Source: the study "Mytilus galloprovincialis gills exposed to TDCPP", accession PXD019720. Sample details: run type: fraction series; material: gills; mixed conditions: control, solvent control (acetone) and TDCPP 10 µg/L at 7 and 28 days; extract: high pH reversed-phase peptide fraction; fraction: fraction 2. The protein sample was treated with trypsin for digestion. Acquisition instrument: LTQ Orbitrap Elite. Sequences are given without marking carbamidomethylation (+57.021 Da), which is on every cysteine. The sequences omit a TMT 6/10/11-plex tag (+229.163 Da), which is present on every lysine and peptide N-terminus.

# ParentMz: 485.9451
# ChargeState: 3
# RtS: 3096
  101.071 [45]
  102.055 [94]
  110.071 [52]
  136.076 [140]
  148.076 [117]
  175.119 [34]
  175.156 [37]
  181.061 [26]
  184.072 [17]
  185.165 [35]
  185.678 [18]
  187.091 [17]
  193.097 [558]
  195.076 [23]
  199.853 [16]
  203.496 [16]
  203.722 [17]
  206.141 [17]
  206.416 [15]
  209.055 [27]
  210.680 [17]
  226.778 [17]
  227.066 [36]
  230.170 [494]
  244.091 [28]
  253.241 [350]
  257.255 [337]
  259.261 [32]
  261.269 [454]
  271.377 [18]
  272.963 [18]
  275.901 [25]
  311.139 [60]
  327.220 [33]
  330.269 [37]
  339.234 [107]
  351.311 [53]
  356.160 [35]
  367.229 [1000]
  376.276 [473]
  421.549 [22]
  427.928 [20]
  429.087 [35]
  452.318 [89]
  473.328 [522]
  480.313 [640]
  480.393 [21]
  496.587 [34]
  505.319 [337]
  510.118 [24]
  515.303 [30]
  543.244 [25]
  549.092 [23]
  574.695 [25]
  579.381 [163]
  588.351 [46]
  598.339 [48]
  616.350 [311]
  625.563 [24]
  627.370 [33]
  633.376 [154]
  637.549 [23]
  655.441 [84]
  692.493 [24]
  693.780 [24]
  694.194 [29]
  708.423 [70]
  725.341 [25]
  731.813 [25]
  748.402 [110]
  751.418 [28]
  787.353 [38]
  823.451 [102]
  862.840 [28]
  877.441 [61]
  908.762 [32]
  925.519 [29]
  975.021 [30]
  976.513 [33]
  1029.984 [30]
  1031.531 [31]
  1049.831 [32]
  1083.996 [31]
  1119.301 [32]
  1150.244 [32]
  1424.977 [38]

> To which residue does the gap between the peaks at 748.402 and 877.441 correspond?
A residue mass of 129.043, that of glutamate (E), matches the observed gap of 129.039.

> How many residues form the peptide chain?
8 residues long.

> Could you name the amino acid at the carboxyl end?
The residue is lysine (K).

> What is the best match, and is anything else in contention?
HLVEDQEK (99%)

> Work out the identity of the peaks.
b1 = 367.229 | b2 = 480.313 | whole tag = 230.170 | y1 = 376.276 | y2 = 505.319 | y3-NH3 = 616.350 | b3 = 579.381 | y3 = 633.376 | y4 = 748.402 | a1 = 339.234 | b5 = 823.451 | imm(E) = 102.055 | a2 = 452.318 | b4 = 708.423 | y5 = 877.441 | imm(H) = 110.071 | imm(Q) = 101.071 | y6 = 976.513 | internal DQ = 244.091

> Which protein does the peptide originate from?
Mitochondria-eating protein C-terminal domain-containing protein (MGAL_10B052415, A0A8B6DQT5), residues 491 to 498.